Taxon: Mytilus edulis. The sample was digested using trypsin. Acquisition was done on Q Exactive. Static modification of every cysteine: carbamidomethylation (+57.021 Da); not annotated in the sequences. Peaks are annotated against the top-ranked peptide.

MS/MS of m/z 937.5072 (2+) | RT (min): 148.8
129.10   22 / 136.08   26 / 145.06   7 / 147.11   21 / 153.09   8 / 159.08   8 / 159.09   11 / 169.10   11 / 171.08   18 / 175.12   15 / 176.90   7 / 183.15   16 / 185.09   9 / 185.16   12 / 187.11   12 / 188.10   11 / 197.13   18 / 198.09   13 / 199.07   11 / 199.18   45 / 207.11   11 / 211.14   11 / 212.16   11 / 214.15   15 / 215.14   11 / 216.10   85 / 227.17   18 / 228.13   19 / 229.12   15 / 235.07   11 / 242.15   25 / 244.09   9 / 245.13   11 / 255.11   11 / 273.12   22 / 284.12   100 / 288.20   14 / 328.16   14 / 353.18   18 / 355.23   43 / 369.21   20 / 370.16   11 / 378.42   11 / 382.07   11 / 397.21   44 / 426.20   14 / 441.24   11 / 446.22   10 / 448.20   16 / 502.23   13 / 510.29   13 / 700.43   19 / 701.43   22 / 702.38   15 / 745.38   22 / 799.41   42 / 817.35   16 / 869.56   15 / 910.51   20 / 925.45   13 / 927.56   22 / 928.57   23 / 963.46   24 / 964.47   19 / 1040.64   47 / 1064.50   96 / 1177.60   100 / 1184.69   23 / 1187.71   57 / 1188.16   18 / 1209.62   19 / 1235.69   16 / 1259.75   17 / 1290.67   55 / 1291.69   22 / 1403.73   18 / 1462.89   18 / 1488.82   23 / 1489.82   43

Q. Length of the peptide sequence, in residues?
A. A total of 17 residues.

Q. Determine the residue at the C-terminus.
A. K (lysine).

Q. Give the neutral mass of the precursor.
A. (m/z − 1.00728) × 2 = 1873.000 Da.

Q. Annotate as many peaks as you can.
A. y1 +K (147.11); y6 (700.43); y8 +QV (927.56); y9 +L (1040.64); y10 +F (1187.71); b2 +NT (216.10); b3 +G (273.12); y1-H2O (129.10); b2-H2O (198.09); b2-NH3 (199.07); b3-H2O (255.11); a2 (188.10); a3 (245.13); int(AQQ) (328.16); int(QLI) (355.23); y8 M+1 (928.57)

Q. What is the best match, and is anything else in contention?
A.
1. NTGIDDAFLQVAQQLIK, 0.99

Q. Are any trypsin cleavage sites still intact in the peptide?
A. No, none.